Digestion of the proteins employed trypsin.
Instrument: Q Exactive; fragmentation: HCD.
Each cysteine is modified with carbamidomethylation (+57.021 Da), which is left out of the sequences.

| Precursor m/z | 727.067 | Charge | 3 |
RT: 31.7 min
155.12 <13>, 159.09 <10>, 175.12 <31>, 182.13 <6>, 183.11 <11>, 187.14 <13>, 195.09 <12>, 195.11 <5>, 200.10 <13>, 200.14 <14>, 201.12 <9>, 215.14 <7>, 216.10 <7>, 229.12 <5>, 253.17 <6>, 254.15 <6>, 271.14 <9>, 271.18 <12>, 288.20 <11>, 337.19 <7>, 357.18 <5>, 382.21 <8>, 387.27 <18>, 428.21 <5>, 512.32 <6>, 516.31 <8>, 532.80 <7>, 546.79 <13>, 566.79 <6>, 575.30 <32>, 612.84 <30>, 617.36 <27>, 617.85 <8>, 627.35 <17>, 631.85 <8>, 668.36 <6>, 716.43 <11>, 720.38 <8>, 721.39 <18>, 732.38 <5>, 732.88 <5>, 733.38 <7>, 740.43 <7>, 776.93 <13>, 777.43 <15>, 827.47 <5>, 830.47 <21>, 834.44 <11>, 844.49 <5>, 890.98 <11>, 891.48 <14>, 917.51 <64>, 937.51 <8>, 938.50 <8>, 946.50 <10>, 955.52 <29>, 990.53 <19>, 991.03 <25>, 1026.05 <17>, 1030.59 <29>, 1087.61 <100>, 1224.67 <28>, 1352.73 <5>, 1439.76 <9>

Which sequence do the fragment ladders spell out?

Taking the precursor at m/z 727.067 with its charge of 3+, we get a neutral mass of 2178.179 Da.

y ladder as read from the C-terminus, with water plus a proton (19.018) as the base:
y1 175.12: +156.10 = R
y2 288.20: +113.08 = L/I
y3 387.27: +99.07 = V
y4 516.31: +129.04 = E
y5 617.36: +101.05 = T
y6 716.43: +99.07 = V
y7 830.47: +114.04 = N
y8 917.51: +87.04 = S
y9 1030.59: +113.08 = L/I
y10 1087.61: +57.02 = G
y11 1224.67: +137.06 = H
y12 1352.73: +128.06 = Q
y13 1439.76: +87.03 = S
Mass difference, last y ion to MH+: 739.43 = a gap, left open

b-ion series, N-terminus onward, starting at 1.007 (a proton):
b2 200.14: +199.13 = a gap, perhaps A + K
b3 271.18: +71.04 = A
b5 512.32: +241.14 = a gap, perhaps L/I + Q
b6 627.35: +115.03 = D
b7 740.43: +113.08 = L/I
b8 827.47: +87.04 = S
b9 955.52: +128.05 = Q

These steps get as far as <gap 199.13>A<gap 241.14>DLSQHGLSNVTEVLR, leaving the gaps open. Any L could be I.

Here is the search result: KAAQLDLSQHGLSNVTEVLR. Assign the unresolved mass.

199.13 Da is KA, whose residues add up to 199.132.
241.14 Da is QL, whose residues add up to 241.143.
Its calculated mass is 2178.176 Da, and the precursor gives 2178.179.

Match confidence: very high, 99%
Peak identities:
y1+ 175.12
b2-H2O+ 182.13
b2-NH3+ 183.11
int. HG 195.09
int. AQ 200.10
b2+ 200.14
int. LS 201.12
int. SQ 216.10
int. LD 229.12
b3-H2O+ 253.17
b3-NH3+ 254.15
int. AAQ 271.14
b3+ 271.18
y2+ 288.20
int. QLD 357.18
b4-NH3+ 382.21
y3+ 387.27
int. AQLD 428.21
b5+ 512.32
y4+ 516.31
b10++ 546.79
b11-NH3++ 566.79
b11++ 575.30
y11++ 612.84
y5+ 617.36
b6+ 627.35
b12++ 631.85
y6+ 716.43
y13++ 720.38
precursor-NH3+++ 721.39
b14++ 732.38
b14++ isotope 732.88
b14++ 2nd isotope 733.38
b7+ 740.43
y14++ 776.93
y14++ isotope 777.43
b8+ 827.47
y7+ 830.47
y15++ 834.44
y16++ 890.98
y16++ isotope 891.48
y8+ 917.51
b9-H2O+ 937.51
b9-NH3+ 938.50
b18++ 946.50
b9+ 955.52
y18++ 990.53
y18++ isotope 991.03
y19++ 1026.05
y9+ 1030.59
y10+ 1087.61
y11+ 1224.67
y12+ 1352.73
y13+ 1439.76